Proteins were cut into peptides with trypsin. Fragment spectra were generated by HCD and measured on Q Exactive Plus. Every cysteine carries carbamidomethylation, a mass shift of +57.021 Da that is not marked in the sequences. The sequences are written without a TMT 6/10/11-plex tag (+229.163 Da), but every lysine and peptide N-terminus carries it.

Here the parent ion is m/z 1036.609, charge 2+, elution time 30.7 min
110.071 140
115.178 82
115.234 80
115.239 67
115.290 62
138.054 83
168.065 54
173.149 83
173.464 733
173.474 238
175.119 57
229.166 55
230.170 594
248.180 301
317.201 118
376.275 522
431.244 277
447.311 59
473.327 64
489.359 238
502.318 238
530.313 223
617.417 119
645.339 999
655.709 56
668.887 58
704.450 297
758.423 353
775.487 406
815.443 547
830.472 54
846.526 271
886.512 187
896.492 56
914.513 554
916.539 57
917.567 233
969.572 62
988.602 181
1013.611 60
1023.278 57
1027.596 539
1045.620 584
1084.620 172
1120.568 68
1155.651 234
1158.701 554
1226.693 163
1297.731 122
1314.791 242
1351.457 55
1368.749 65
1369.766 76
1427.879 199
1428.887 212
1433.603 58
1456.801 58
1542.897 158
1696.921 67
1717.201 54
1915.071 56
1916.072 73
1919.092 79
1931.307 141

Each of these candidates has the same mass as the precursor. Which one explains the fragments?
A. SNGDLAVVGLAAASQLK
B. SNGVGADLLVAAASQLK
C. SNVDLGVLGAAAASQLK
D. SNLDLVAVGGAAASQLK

C
b and y ions matched in the spectrum: 14 for A, 15 for B, 25 for C and 14 for D.

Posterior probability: 99%
Peak identities:
  230.170 intact tag
  317.201 b1
  376.275 y1
  431.244 b2
  489.359 y2
  502.318 a3
  530.313 b3
  617.417 y3
  645.339 b4
  704.450 y4
  758.423 b5
  775.487 y5
  815.443 b6
  846.526 y6
  886.512 a7
  896.492 b7-H2O
  914.513 b7
  917.567 y7
  988.602 y8
  1027.596 b8
  1045.620 y9
  1084.620 b9
  1155.651 b10
  1158.701 y10
  1226.693 b11
  1297.731 b12
  1314.791 y12
  1427.879 y13
  1428.887 y13 isotope
  1542.897 y14